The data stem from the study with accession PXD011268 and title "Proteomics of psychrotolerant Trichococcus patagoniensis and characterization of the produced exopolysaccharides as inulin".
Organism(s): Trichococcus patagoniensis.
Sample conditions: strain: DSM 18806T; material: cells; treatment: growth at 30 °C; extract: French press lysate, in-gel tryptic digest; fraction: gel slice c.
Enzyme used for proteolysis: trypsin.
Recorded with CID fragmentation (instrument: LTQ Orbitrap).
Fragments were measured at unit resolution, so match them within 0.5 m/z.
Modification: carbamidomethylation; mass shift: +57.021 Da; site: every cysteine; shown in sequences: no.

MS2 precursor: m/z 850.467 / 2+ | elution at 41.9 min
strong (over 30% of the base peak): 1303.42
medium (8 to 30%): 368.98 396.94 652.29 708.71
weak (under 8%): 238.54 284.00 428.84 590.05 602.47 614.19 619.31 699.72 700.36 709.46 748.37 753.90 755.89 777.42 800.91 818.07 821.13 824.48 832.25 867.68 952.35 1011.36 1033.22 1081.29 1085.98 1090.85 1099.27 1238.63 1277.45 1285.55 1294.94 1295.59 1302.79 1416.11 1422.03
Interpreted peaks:
b_3+ 284.00
a_4+ 368.98
b_4+ 396.94
y_5+ 619.31
y_11++ 652.29
y_12-H2O++ 699.72
y_12++ 708.71
y_6+ 748.37
y_14++ 800.91
b_8-H2O+ 821.13
b_9+ 952.35
b_10+ 1081.29
b_12-H2O+ 1277.45
y_11-H2O+ 1285.55
b_12+ 1295.59
y_11+ 1303.42
Rank 1: VAILPEDTLETLETR (very likely, 90%)
Modifications: none
Formula: C74H126N18O27
Backbone bonds with an ion: 6 of 14
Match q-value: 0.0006
From protein: Phosphoribosylglycinamide formyltransferase (purN, A0A2T5IIH3)
Measured neutral mass: 1698.919 Da